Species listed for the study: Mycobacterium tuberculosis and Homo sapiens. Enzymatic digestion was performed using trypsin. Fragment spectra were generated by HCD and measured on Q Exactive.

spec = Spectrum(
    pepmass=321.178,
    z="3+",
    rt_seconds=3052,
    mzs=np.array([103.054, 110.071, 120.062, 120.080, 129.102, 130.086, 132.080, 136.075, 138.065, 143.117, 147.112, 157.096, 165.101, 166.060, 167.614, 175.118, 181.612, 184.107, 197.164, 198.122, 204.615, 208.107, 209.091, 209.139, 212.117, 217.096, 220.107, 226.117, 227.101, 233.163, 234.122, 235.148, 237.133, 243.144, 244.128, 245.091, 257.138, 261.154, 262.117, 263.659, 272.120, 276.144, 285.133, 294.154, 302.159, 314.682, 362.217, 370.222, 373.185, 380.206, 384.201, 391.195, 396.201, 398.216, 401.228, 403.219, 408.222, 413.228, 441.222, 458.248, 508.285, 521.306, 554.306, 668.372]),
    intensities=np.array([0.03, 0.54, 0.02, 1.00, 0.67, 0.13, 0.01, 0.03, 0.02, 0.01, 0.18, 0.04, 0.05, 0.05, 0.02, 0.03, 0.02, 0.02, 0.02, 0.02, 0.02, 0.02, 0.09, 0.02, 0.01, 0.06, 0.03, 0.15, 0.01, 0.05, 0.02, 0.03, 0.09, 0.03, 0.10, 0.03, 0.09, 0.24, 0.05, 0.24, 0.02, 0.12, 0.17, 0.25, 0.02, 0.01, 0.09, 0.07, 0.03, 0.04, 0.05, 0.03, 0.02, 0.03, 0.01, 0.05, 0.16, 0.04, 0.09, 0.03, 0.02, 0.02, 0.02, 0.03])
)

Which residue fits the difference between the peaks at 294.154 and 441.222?
They sit 147.068 apart, and that matches phenylalanine (F) (residue mass 147.068).

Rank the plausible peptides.
1. GVHFIFNK, probability 99%

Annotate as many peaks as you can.
immonium F: 120.080
a(2): 129.102
immonium H: 110.071
b(3): 294.154
y(2): 261.154
y(1): 147.112
internal HF: 285.133
y(3): 408.222
y(1)-NH3: 130.086
b(3)-H2O: 276.144
y(2)-NH3: 244.128
internal HF-CO: 257.138
internal VH: 237.133
b(4): 441.222
internal FN: 262.117
y(6)++: 403.219
internal VHF: 384.201
a(4): 413.228
b(2): 157.096
internal HFI: 398.216
y(5): 668.372
y(3)-NH3: 391.195
y(2)-H2O: 243.144
internal VH-CO: 209.139
y(3)++: 204.615
y(4): 521.306
internal FN-CO: 234.122
b(5): 554.306

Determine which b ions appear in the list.
b2, b3, b4 and b5.

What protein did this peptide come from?
NADPH oxidase 2 (CYBB, P04839, Homo sapiens), residues 560 to 567.

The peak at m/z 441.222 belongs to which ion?
The ion b(4) gives the peak at m/z 441.222; it corresponds to the first 4 residues (GVHF), charge 1+.